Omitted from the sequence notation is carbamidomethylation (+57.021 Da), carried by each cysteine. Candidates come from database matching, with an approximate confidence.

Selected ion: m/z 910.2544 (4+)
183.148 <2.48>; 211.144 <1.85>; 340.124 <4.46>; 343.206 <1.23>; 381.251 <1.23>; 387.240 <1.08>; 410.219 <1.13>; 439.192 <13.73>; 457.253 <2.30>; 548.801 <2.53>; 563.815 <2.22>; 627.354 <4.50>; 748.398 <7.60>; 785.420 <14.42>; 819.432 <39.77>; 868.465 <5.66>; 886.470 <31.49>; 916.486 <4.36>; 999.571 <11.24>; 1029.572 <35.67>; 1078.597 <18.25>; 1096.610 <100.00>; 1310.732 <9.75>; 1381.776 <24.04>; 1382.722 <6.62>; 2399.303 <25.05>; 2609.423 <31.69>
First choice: DSHVPVLAPLPIGFAVFM(+15.99)VHLATIPITGTGINPAR
Chance of being right: 98%
Close rivals: n/a
PTMs: oxidation on M18
Chemical formula: C169H269N43O44S
Calculated mass: 3636.9854 Da
Precursor mass error: +0.8 ppm
Matched intensity: 95%
Measured neutral mass: 3636.988 Da
Annotation:
y3+	343.206
y4+	457.253
y6+	627.354
y8+	785.420
y9+	886.470
y11+	1096.610
y11++	548.801
y13+	1310.732
y14+	1381.776
y23+	2399.303
y25+	2609.423
b3+	340.124
b4+	439.192
b7+	748.398
b8+	819.432
b8++	410.219
b9+	916.486
b10+	1029.572
b11++	563.815
y9-H2O+	868.465
y11-H2O+	1078.597
int(PL-CO)	183.148
int(PL)	211.144
int(PVLA)	381.251

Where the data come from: Taxonomy: Physcomitrium patens. Enzyme: trypsin. Instrument | LTQ Orbitrap Velos.